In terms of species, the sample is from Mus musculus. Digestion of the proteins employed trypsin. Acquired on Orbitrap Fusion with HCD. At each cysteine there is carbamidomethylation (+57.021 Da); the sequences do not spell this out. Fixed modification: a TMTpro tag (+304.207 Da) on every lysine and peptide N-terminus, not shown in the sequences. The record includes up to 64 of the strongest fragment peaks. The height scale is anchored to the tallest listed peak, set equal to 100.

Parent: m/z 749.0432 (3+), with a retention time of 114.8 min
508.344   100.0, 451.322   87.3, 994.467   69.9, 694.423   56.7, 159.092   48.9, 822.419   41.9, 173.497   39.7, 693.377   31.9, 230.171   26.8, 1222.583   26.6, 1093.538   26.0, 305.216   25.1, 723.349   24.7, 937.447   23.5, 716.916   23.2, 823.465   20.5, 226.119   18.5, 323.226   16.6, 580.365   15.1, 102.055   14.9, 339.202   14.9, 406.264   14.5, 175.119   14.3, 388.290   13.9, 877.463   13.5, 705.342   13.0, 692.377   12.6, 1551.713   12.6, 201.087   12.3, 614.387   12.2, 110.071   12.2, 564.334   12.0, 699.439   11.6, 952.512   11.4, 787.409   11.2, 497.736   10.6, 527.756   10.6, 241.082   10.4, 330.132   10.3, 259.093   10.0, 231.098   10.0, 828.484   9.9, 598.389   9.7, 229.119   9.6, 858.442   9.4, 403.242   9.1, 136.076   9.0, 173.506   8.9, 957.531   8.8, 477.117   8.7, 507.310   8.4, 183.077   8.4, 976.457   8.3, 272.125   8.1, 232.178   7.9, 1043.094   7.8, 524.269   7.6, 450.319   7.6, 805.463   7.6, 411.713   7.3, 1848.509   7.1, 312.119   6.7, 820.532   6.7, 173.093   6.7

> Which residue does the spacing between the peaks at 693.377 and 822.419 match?
The gap comes to 129.042. The residue that fits is glutamate (E), residue mass 129.043.

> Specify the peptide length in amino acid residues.
A total of 15 residues.

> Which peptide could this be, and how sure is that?
TTGEEN[Deamidated]GVEAEEWGK
Confidence: 99%
Alternatives: none in contention

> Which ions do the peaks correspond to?
y2 at 508.344, y1 at 451.322, b7 at 994.467, y3 at 694.423, imm(W) at 159.092, b5 at 822.419, b4 at 693.377, b9 at 1222.583, b8 at 1093.538, tag ion at 305.216, b6 at 937.447, y4 at 823.465, imm(E) at 102.055, y3-NH3++ at 339.202, b1 at 406.264, b12 at 1551.713, EA internal at 201.087, b3 at 564.334, y5 at 952.512, EE-H2O internal at 241.082, EAE internal at 330.132, EE internal at 259.093, EE-CO internal at 231.098, VE internal at 229.119, b2 at 507.310, EA-H2O internal at 183.077, b7-H2O at 976.457, N[Deamidated]GV internal at 272.125, y4-H2O at 805.463, EAE-H2O internal at 312.119, EA-CO internal at 173.093

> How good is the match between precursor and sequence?
Expected m/z 749.0420; deviation +1.5 ppm.